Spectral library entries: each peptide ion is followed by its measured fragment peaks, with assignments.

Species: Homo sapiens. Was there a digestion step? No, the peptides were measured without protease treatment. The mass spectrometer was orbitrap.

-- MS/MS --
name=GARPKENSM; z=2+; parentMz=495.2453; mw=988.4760
                 m/z    RelativeIntensity                label
==============================================================
              110.07                    5
              112.09                   10           imm(R-NH3)
              115.09                   17
              129.07                   19                   b2
              129.10                   18
              133.03                   14
              139.05                    4
              143.08                    9
              150.06                   63                   y1
              153.10                    4
              157.06                    5
              171.08                    6
              171.11                    5
              173.08                    4
              174.09                   11
              189.09                    4
              190.05                    5
              191.09                    8
              203.08                   10
              205.10                    7
              211.12                    9
              219.08                    7               y2-H2O
              223.11                    5
              226.08                    9           int EN-H2O
              226.16                   33               int PK
              227.03                    7
              227.04                    5
              237.09                   38                   y2
              237.14                    4
              244.09                    7               int EN
              257.17                    8                   a3
              268.14                    7               b3-NH3
              285.17                  100                   b3
              285.18                    5
              299.18                    6
              306.19                    6
              313.12                    4
              317.08                    4
              320.18                   14                 b6++
              333.12                    6               y3-H2O
              334.11                    4               y3-NH3
              337.19                    6
              340.18                    5
              345.69                   13
              359.69                    4
              368.69                   14             b7-NH3++
              377.20                   23                 b7++
              380.20                    5
              382.22                   10                   b4
              389.20                   20
              396.71                    7
              397.72                    8
              398.21                   19
              399.25                   60
              403.20                    6
              406.72                   12
              412.21                   17             b8-NH3++
              420.72                   18                 b8++
              431.21                    4                 y7++
              439.24                    7
              452.21                    4
              453.72                    4
              469.24                    7             int PKEN
              476.26                    5
              477.73                    6
              486.24                    4      precursor-H2O++
              486.73                    9      precursor-NH3++
              510.32                   41                   b5
              556.27                    9            int PKENS
              562.31                    6
              579.34                    6
              604.32                    5
              607.33                    8
              611.36                   44                   a6
              621.35                   84               b6-H2O
              636.02                    5
              639.36                   85                   b6
              649.34                    9
              656.38                    5
              680.39                    5
              681.37                    9
              688.30                   10               y6-NH3
              695.35                    6
              705.32                    8                   y6
              708.38                   47
              725.41                   17                   a7
              736.38                   21               b7-NH3
              753.40                   54                   b7
              782.43                    5
              795.41                   13
              805.40                    7
              812.44                   14
              822.42                    9               b8-H2O
              823.41                   17               b8-NH3
              841.42                   54
              844.40                    5               y7-NH3
              858.44                   58
              878.45                   25
              895.48                   24
              989.48                   30            precursor
Match probability: 0.99

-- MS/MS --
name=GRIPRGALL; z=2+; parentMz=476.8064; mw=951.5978
                 m/z    RelativeIntensity                label
==============================================================
              110.07                    6
              112.09                    1           imm(R-NH3)
              115.09                    2
              120.08                    3
              126.05                    5
              129.10                    3
              132.10                    9                   y1
              133.09                    7
              136.08                    4
              140.08                    1
              141.07                    1
              154.05                    4
              155.08                    3
              157.13                    3
              159.08                    2
              169.13                    4
              171.08                    4
              173.13                    9
              177.11                    1
              178.06                    2
              185.09                    3
              185.13                    2
              189.09                   17
              195.09                    5
              197.10                   10               b2-NH3
              197.13                    5
              199.07                    2
              201.12                    1
              203.08                    2
              213.09                    1
              214.13                    6                   b2
              217.08                    9
              219.13                    1
              227.03                    1
              231.64                    1
              233.15                    1
              237.13                    1
              245.08                    1
              245.19                    2                   y2
              245.64                    1
              255.11                    1
              269.16                    6
              282.19                    1
              291.15                    1
              294.16                    3
              299.22                    2                   a3
              310.68                    3             b6-NH3++
              311.19                    3
              312.16                    2
              314.10                    1
              326.18                    8
              327.21                    1                   b3
              332.11                    1
              332.21                    3
              333.18                    2
              340.72                    3
              343.21                    2
              346.20                    1             b7-NH3++
              348.16                    1
              354.72                    2                 b7++
              365.19                    2
              388.75                    2
              411.26                    1                 b8++
              425.25                    6
              439.78                    1             y8-NH3++
              441.29                    1
              462.28                    2
              490.28                    3
              508.29                    2
              513.31                    3
              524.32                    3
              529.34                    2                   y5
              550.34                    1
              563.34                    2               b5-NH3
              571.36                    1
              580.37                    5                   b5
              592.37                    2
              603.36                    1
              605.30                    2
              620.36                    6               b6-NH3
              621.37                   10
              626.40                   23                   y6
              663.40                   13
              691.40                   20               b7-NH3
              726.44                   10
              739.48                   14                   y7
              749.46                    1
              776.49                    9
              793.52                   10
              804.48                    7               b8-NH3
              839.52                   68
              952.60                  100            precursor
Match probability: 0.99

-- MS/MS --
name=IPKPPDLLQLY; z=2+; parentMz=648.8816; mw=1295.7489
                 m/z    RelativeIntensity                label
==============================================================
              110.07                   24
              115.08                    5
              119.05                    6
              119.20                    6
              120.08                   64
              120.75                    5
              129.10                   86
              130.05                    5
              130.07                   10
              131.12                    6
              132.08                   12
              132.10                    7
              136.08                  100               imm(Y)
              147.11                   10
              159.09                   11
              165.05                   25
              166.09                   28
              169.13                    9
              173.23                    7
              178.75                    5
              182.08                   41                   y1
              183.15                   22                   a2
              184.07                   17
              185.17                    9
              197.13                   10
              199.18                   18
              199.42                    6
              200.24                    6
              201.11                    7
              201.12                    7
              203.08                   50
              204.09                    2
              207.09                    5
              211.14                   15                   b2
              213.09                   13
              214.16                    9
              224.60                    5
              226.12                    7
              226.16                   25
              227.03                   11
              227.10                    8
              227.18                   11
              233.13                   13
              233.20                    6
              234.14                    4
              240.13                   13
              242.15                   11
              245.13                    7
              249.16                   11
              250.12                    6
              261.12                    8
              265.16                   17
              291.66                    8
              295.17                   23                   y2
              310.14                   25              int PPD
              324.69                   13                 b6++
              326.17                    8              int PDL
              367.23                   12
              374.24                    8
              381.23                   11                 b7++
              387.17                   12
              395.23                   14
              405.18                    8
              406.39                    7
              423.22                   54                   y3
              423.78                    9
              436.29                   10                   b4
              445.31                   13
              446.28                    7
              463.33                    7
              497.24                    8
              508.31                   18
              530.92                    7
              536.31                   44                   y4
              564.31                    8
              664.36                   63           int PPDLLQ
              666.57                   10
              741.34                    9
              761.46                   53                   b7
              776.43                   14
              792.46                   17
              841.52                   11
              856.53                   13               b8-H2O
              871.50                   16
              872.49                   13
              874.54                   46                   b8
              889.51                   49
              958.53                   15                   y8
              993.62                   11
             1002.60                   31                   b9
             1173.02                   10
             1179.40                   24
             1179.50                   12
Match probability: 0.99

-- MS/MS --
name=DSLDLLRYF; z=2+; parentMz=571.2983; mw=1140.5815
                 m/z    RelativeIntensity                label
==============================================================
              110.07                    7
              112.09                    5           imm(R-NH3)
              115.05                    3
              115.08                    5
              115.09                    4
              117.09                   10
              119.05                    5
              120.08                   44               imm(F)
              129.10                   14
              130.05                   10
              133.09                    3
              136.08                   61               imm(Y)
              147.10                    4
              155.12                    3
              156.08                    5
              157.06                    4
              159.09                    6
              161.12                    6
              166.09                   22                   y1
              170.06                    3
              171.11                    3
              173.13                   12            int SL-CO
              175.07                   33                   a2
              183.11                    5           int SL-H2O
              183.15                    5
              184.07                    9
              185.06                    5               b2-H2O
              188.07                    3
              199.18                    4
              200.14                    5
              201.12                   17               int SL
              203.07                   20                   b2
              203.08                    5
              211.14                    3
              223.11                    4
              229.12                   15               int LD
              231.13                    6
              233.17                    4
              234.11                    5
              245.13                    2
              253.12                    2
              253.17                   12
              259.12                    7
              261.16                    4
              265.14                    7
              268.17                    2
              270.15                    7
              270.19                    5               int LR
              275.15                    3
              280.13                    2
              298.14                   11               b3-H2O
              302.06                    2
              309.16                    6
              316.15                    7                   b3
              321.16                    2
              329.14                    2
              329.15                    6                   y2
              342.20                    5              int LDL
              366.25                    3
              383.28                    5              int LLR
              416.23                    2
              417.19                    6
              431.18                    6                   b4
              431.24                    2
              451.27                    4
              453.34                    3
              468.22                    9               y3-NH3
              481.28                    4
              485.25                   19                   y3
              498.30                   13             int DLLR
              499.24                    2
              518.34                    2
              529.22                    3
              553.19                    5
              564.35                    4
              568.33                    2
              568.78                    2
              598.33                   40                   y4
              611.39                    4
              633.37                    4
              658.36                    3
              661.37                    2
              679.38                    8
              711.42                   72                   y5
              771.44                    4
              808.43                    3               y6-H2O
              809.42                    2               y6-NH3
              813.45                    4                   b7
              826.45                  100                   y6
              830.42                    3
              836.43                    2
              852.54                    2
              906.52                    4
              931.43                    3
              939.53                   17                   y7
              948.52                    2
             1036.55                    4
             1136.57                    2
             1179.43                    4
             1179.54                    2
Match probability: 0.99

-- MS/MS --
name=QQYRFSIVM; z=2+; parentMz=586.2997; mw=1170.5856
                 m/z    RelativeIntensity                label
==============================================================
              110.07                   17
              112.09                    4           imm(R-NH3)
              115.09                    3
              120.08                   49               imm(F)
              128.08                    5
              129.10                   16
              133.03                    9
              133.09                    3
              136.08                   36               imm(Y)
              143.12                    3
              146.09                    5
              150.06                   38                   y1
              157.13                    9
              159.09                    3
              165.05                    5
              166.09                    3
              169.13                    3
              173.13                    3            int SI-CO
              181.06                    2
              182.08                   10
              184.07                    9
              185.16                    3            int IV-CO
              197.13                    2
              199.18                    4
              200.14                    2
              201.12                    4               int SI
              203.08                    6
              211.10                    2
              211.12                    4
              213.16                    3               int IV
              215.14                    3
              217.08                    3
              217.10                    2
              227.03                    4
              229.12                    2
              233.17                    2
              239.11                    7               b2-H2O
              240.10                    5               b2-NH3
              242.15                    3
              245.08                    7
              249.13                   14                   y2
              257.12                    7                   b2
              280.13                    5             b4-NH3++
              285.13                    3
              303.15                   12
              320.17                    2               int YR
              348.13                    2
              358.16                    3
              375.17                    2
              381.69                    2
              391.70                    2
              403.16                    3               b3-NH3
              403.22                    2
              445.22                    6
              452.74                    3
              488.77                    5
              491.02                    2
              502.77                    3             b8-H2O++
              515.64                    2
              542.24                    4
              559.26                   18               b4-NH3
              576.29                    8                   b4
              605.34                    3
              634.33                    6
              678.33                    3
              706.33                   11               b5-NH3
              719.42                    5
              723.36                    3                   b5
              746.43                    3
              747.41                    4
              764.39                   14
              765.37                   18
              774.37                   17
              775.35                   21
              782.39                   17                   a6
              792.38                   64               b6-H2O
              793.36                   40               b6-NH3
              810.39                   51                   b6
              832.50                    9
              860.44                    4
              860.50                    5
              865.47                    5
              877.47                   45
              878.45                   56
              879.39                    3
              895.40                    2
              895.48                  100                   a7
              905.46                   25               b7-H2O
              906.45                   16               b7-NH3
              915.48                   15                   y7
              922.49                    4
              923.47                   32                   b7
              976.53                    5
              977.52                    8
              994.55                   19                   a8
             1005.51                    4               b8-NH3
             1022.54                    5                   b8
             1043.53                    4                   y8
             1098.20                    3
             1179.63                    9
Match probability: 0.99